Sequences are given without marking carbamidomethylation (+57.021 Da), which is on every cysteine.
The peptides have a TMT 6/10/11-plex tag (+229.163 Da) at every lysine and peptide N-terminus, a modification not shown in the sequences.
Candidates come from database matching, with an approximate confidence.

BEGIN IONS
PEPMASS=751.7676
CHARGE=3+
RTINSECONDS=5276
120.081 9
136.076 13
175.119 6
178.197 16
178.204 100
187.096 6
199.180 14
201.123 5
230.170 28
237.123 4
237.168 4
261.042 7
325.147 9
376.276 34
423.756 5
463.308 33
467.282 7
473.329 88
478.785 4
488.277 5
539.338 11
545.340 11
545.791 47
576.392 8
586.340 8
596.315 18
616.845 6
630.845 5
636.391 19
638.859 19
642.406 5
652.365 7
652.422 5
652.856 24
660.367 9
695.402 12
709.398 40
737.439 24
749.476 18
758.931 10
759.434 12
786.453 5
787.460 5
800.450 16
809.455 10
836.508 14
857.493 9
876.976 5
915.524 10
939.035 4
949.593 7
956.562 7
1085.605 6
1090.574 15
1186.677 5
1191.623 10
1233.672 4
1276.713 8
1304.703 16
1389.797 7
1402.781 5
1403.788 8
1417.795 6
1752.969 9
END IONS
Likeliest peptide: FVVRDEDTIIVTYPK (confidence 0.99)
Elemental formula: C99[13C]8H171N21[15N]2O29
Calculated monoisotopic mass: 2252.2822 Da
Error: -0.6 ppm
Explained intensity: 56%
Cleavages seen: 11 of 14
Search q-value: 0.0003
Source protein: Sulfotransferase 2A8 (Sult2a8, Q8BGL3)
Taxon: Mus musculus
Residues the ladder does not order: V2-D5
Fragment assignments: 376.276: y1; 473.329: y2; 237.168: y2²⁺; 636.391: y3; 737.439: y4; 836.508: y5; 949.593: y6; 939.035: y14²⁺; 423.756: b5²⁺; 488.277: b6²⁺; 1090.574: b7; 545.791: b7²⁺; 1191.623: b8; 596.315: b8²⁺; 1304.703: b9; 652.856: b9²⁺; 1417.795: b10; 709.398: b10²⁺; 758.931: b11²⁺; 809.455: b12²⁺; 695.402: y10-H2O²⁺; 800.450: b12-H2O²⁺; 1276.713: a9; 1389.797: a10; 201.123: internal-VT; 120.081: Imm-F; 136.076: Imm-Y; 230.170: intact tag; 759.434: b11²⁺ iso1

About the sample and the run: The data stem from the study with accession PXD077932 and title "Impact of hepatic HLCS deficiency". The sample derives from Mus musculus. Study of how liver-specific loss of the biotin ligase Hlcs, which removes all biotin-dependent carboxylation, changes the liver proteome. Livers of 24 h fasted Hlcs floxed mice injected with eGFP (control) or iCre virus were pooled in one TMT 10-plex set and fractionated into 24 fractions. Sample conditions: run type: fraction series; material: liver; genotype: Hlcs floxed; time: 24 h fasted; tmt mix: eGFP-injected control and iCre-injected Hlcs liver knockout; fraction: 8. The peptides result from digestion with trypsin. Data were collected with HCD fragmentation on Orbitrap Fusion Lumos.